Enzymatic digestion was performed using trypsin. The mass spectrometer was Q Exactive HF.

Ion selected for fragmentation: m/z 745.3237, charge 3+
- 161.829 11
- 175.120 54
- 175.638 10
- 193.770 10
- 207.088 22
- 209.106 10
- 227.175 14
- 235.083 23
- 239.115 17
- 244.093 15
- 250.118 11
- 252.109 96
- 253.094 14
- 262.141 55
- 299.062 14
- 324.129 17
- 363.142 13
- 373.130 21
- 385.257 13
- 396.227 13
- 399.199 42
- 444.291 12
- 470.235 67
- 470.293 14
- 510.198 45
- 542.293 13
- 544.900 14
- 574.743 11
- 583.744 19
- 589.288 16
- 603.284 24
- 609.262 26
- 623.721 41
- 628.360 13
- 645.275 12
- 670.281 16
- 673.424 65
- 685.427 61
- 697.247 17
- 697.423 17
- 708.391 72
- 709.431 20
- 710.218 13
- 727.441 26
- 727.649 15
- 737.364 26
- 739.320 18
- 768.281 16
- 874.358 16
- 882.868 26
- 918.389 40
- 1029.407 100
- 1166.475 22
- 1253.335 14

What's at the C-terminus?
Lysine [K].

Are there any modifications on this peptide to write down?
No.

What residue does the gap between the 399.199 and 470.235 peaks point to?
The interval measures 71.036 and matches alanine (A), residue mass 71.037.

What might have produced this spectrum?
1. HNEEVKTETHGEEEDAHDK - firm

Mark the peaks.
* 1029.407 = y9
* 252.109 = b2
* 470.235 = y4
* 262.141 = y2
* 510.198 = b4
* 399.199 = y3
* 918.389 = b16^2
* 609.262 = b5
* 737.364 = b6
* 882.868 = b15^2
* 603.284 = b10^2
* 235.083 = b2-17
* 1166.475 = y10
* 583.744 = y10^2
* 739.320 = prec-18^3
* 239.115 = internal TH
* 324.129 = internal HGE
* 874.358 = b15-17^2
* 244.093 = internal NE
* 253.094 = internal HD
* 363.142 = b3-18
* 574.743 = y10-18^2

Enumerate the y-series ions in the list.
y2, y3, y4, y9 and y10.

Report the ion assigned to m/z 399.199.
The peak at m/z 399.199 belongs to y3, i.e. the last 3 residues (HDK), charge 1+.

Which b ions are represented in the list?
b2, b4, b5, b6, b10, b15 and b16.